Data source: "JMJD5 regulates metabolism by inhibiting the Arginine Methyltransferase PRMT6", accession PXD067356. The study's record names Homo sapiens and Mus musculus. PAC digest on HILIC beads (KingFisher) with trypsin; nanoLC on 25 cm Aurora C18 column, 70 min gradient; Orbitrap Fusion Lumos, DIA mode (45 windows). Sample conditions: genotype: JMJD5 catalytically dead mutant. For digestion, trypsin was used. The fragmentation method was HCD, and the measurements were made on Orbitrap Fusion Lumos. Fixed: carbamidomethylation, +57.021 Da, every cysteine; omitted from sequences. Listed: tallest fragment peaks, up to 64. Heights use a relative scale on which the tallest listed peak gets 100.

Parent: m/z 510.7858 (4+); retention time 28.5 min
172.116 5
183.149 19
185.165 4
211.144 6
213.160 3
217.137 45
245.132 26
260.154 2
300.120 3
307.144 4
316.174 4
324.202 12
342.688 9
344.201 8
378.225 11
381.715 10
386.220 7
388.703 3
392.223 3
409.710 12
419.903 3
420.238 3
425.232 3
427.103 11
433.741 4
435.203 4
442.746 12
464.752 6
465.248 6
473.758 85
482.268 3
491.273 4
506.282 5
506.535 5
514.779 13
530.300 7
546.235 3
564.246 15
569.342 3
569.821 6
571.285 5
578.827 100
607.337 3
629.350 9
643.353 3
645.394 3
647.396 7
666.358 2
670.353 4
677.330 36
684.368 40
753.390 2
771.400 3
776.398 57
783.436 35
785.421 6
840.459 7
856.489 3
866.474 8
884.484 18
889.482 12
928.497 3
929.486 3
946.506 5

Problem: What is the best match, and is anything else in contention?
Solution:
* IGRIEDVTPIPSDSTRRK	high, 99%

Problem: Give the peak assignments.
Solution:
m/z 183.149: int PI-CO
m/z 211.144: int PI
m/z 300.120: int PSD
m/z 316.174: y8^3
m/z 324.202: y5^2
m/z 342.688: b6^2
m/z 381.715: y6^2
m/z 386.220: y10^3
m/z 392.223: b7^2
m/z 419.903: y11^3
m/z 420.238: y11^3 isotope
m/z 425.232: y7^2
m/z 433.741: b8-H2O^2
m/z 442.746: b8^2
m/z 464.752: y8-H2O^2
m/z 465.248: y8-NH3^2
m/z 473.758: y8^2
m/z 482.268: b9-H2O^2
m/z 491.273: b9^2
m/z 506.282: precursor-H2O^4
m/z 506.535: precursor-NH3^4
m/z 530.300: y9^2
m/z 569.342: b5
m/z 569.821: y10-H2O^2
m/z 578.827: y10^2
m/z 629.350: y11^2
m/z 647.396: y5
m/z 666.358: b6-H2O
m/z 684.368: b6
m/z 783.436: b7
m/z 856.489: a8
m/z 866.474: b8-H2O
m/z 884.484: b8
m/z 928.497: y8-H2O
m/z 929.486: y8-NH3
m/z 946.506: y8